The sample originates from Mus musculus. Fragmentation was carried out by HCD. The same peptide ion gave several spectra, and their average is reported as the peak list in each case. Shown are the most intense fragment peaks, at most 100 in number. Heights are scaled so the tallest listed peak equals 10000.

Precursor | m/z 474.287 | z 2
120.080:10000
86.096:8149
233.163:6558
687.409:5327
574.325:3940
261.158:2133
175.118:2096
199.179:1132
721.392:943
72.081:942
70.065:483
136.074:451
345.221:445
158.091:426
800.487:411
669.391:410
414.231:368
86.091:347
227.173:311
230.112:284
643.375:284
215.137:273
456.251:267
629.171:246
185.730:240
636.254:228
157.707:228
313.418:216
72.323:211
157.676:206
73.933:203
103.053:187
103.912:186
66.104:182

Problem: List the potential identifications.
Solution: FLLTQVAR
Estimated confidence: 0.99

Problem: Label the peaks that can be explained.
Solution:
mz,ion
72.08,V immonium
86.10,L/I immonium
120.08,F immonium
158.09,y1-NH3+
175.12,y1+
199.18,internal-LL-CO
215.14,internal-LT
227.17,internal-LL
230.11,internal-TQ
233.16,a2+
261.16,b2+
345.22,y3+
456.25,y4-NH3+
574.33,y5+
687.41,y6+
800.49,y7+

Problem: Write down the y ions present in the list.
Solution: y1, y3, y5, y6 and y7.